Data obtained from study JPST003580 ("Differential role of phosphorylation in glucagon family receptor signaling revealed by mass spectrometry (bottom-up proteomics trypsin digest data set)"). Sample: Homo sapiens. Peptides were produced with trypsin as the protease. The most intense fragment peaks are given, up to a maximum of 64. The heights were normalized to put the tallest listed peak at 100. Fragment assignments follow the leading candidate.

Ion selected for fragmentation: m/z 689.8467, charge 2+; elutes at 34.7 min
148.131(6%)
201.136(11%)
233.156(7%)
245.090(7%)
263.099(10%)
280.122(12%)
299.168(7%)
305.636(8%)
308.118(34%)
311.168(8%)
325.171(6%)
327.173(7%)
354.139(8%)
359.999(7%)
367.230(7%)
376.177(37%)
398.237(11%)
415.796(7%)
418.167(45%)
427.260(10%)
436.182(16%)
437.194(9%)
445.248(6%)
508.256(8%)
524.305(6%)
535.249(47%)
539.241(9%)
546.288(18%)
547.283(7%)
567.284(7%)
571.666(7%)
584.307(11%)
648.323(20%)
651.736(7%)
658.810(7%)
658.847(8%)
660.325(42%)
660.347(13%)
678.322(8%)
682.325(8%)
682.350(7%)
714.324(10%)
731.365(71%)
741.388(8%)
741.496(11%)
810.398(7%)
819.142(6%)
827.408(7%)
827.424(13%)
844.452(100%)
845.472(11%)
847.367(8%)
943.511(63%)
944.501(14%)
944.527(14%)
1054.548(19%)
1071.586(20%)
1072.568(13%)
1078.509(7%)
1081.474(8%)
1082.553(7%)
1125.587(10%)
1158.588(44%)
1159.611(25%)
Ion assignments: 376.177 = y3 +DNK; 546.288 = y5 +GL; 660.325 = y6 +N; 731.365 = y7 +A; 844.452 = y8 +L; 943.511 = y9 +V; 1071.586 = y10 +Q; 1158.588 = y11 +S; 308.118 = b2 +[+57.0215]-YS; 436.182 = b3 +Q; 535.249 = b4 +V; 648.323 = b5 +L; 714.324 = y7-17; 827.424 = y8-17; 1054.548 = y10-17; 418.167 = b3-18; 280.122 = a2; 299.168 = int(LAN); 398.237 = int(VLAN)
Peptide call: [+57.0215]-YSQVLANGLDNK [good]
Theoretical neutral mass: 1377.6888 Da | Precursor mass error: -7.2 ppm | Cleavages seen: 8 of 11 | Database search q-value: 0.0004 | Protein match: Small ribosomal subunit protein uS13 (RPS18, P62269) | Location: 95-106